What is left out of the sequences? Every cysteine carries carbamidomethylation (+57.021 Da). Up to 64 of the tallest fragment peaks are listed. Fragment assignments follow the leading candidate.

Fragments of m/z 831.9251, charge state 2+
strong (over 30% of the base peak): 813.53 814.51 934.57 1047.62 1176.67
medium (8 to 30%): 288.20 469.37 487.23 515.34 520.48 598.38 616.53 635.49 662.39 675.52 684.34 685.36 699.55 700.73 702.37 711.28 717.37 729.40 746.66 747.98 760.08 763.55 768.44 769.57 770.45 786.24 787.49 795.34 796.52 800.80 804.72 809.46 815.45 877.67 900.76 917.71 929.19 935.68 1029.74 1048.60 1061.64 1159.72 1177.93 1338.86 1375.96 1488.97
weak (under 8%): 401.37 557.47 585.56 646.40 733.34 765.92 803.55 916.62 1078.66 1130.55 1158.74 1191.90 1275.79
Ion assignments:
* 288.20 = y2
* 401.37 = y3
* 469.37 = b6-18
* 487.23 = b6
* 515.34 = y4
* 598.38 = b7-18
* 662.39 = y5
* 711.28 = b8-18
* 729.40 = b8
* 760.08 = y14^2
* 763.55 = y6
* 768.44 = b9-18
* 803.55 = y15^2
* 916.62 = y8-18
* 934.57 = y8
* 935.68 = y8 isotope
* 1047.62 = y9
* 1048.60 = y9 isotope
* 1130.55 = b12-18
* 1158.74 = y10-18
* 1176.67 = y10
* 1275.79 = y11
Top candidate: GSADGVELGNTFNILR
Posterior probability: 0.99
Modifications: none; Chemical formula: C71H115N21O25; Calculated monoisotopic mass: 1661.8373 Da; Precursor error: -1.0 ppm; Intensity explained: 46%; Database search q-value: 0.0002; Protein match: LysM domain protein (MXAN_3001, Q1D813); Position in protein: 326-341; Precursor neutral mass: 1661.836 Da

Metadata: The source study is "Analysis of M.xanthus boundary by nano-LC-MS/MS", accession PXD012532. Sample: Myxococcus xanthus DK 1622. Experimental condition: strain: DK1622; material: colony cells from interaction zone; medium: CTT agar (1.5%); pairing: wild type with wild type (non-boundary); genotype: wild type. Cleaved with trypsin. MS2 spectra: CID, acquired on LTQ Orbitrap Velos. Fragment m/z values are accurate only to about 0.5.